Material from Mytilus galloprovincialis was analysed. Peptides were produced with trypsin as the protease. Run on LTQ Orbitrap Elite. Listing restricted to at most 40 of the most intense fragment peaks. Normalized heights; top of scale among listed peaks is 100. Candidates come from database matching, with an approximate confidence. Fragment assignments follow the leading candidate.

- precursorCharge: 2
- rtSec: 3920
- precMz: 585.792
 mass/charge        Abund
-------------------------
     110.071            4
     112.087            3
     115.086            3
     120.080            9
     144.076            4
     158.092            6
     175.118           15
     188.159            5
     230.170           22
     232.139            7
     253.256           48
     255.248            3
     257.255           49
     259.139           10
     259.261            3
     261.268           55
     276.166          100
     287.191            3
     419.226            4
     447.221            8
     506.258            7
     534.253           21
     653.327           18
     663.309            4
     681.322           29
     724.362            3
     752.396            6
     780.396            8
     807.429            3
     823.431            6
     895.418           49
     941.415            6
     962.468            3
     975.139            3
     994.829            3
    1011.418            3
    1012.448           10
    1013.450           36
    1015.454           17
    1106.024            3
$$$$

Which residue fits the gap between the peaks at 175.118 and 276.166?
The residue mass of threonine (T) is 101.048, which matches the gap of 101.048.

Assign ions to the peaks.
276.166 y_2, 895.418 b_6, 681.322 b_4, 230.170 cleaved tag, 534.253 b_3, 653.327 a_4, 175.118 y_1, 259.139 y_2-NH3, 120.080 Imm-F, 780.396 b_5, 447.221 b_2, 506.258 a_3, 752.396 a_5, 158.092 y_1-NH3, 663.309 b_4-H2O, 419.226 a_2, 724.362 y_6, 287.191 b_1, 112.087 Imm-R-NH3

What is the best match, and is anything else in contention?
1. [+229.1629]-GC[+57.0215]SFVDTR: 0.99

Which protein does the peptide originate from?
Sulfatase-modifying factor enzyme-like domain-containing protein (MGAL_10B075288, A0A8B6D9H6), residues 246 to 253.